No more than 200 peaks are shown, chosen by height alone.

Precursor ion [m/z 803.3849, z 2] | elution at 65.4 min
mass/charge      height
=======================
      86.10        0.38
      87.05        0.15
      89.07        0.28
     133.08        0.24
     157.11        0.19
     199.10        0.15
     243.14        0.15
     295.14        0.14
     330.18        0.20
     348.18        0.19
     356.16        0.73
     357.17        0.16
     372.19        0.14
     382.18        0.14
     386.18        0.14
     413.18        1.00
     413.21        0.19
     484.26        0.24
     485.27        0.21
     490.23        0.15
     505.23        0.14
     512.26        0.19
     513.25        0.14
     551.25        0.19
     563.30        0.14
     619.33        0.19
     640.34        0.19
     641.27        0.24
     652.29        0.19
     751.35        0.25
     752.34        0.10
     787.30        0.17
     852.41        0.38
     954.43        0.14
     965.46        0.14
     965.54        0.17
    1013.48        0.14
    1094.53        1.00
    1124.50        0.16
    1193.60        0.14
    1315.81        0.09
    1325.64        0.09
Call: C(+39.99)VLGVELSFLDENK
Estimated probability: 20%
Runners-up: C(+39.99)VLGVEISFLDENK [20%]
These differ only by I and L, which have the same mass.
Interpreted peaks (best match):
505.23  y4
852.41  y7
1094.53  y9
1193.60  y10
356.16  b3
413.18  b4
512.26  b5
243.14  y2-H2O
372.19  y3-H2O
484.26  a5
357.17  b3 isotope

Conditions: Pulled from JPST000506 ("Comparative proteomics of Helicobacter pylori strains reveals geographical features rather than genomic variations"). Recorded for this sample: organism: Helicobacter pylori. Protease used: trypsin.